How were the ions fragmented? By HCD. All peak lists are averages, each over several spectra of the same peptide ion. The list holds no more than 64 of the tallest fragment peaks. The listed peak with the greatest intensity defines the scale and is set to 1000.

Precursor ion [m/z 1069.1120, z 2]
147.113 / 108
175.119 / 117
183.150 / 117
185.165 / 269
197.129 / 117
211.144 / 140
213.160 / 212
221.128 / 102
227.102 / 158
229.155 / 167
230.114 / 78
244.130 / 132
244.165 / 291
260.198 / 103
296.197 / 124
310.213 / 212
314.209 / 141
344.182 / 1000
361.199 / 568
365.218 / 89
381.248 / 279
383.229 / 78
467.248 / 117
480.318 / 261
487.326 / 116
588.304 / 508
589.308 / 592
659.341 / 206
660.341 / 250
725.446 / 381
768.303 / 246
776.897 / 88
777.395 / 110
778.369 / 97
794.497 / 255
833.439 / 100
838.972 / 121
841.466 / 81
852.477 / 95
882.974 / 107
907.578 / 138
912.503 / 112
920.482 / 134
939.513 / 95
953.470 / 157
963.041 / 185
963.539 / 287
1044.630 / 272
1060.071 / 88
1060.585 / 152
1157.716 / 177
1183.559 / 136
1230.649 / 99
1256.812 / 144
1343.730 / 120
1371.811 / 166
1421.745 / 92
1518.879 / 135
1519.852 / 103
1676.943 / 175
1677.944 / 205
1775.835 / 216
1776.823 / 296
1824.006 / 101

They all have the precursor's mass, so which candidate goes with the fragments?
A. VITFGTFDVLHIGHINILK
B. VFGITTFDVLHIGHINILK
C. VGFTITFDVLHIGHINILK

VITFGTFDVLHIGHINILK, choice A. b and y ions matched to peaks: 21 for A, 14 for B and 14 for C.

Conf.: firm, 99%
Annotation: y1 (147.113), y2 (260.198), y4 (487.326), y7 (794.497), y8 (907.578), y9 (1044.630), y10 (1157.716), y11 (1256.812), y12 (1371.811), y13 (1518.879), y15 (1676.943), y15(2+) (838.972), y16 (1824.006), y16(2+) (912.503), y17(2+) (963.041), b2 (213.160), b3 (314.209), b11 (1230.649), b12 (1343.730), b16(2+) (882.974), b17(2+) (939.513), b3-H2O (296.197), a2 (185.165), precursor-NH3(2+) (1060.585), y17(2+) isotope (963.539), y15 isotope (1677.944)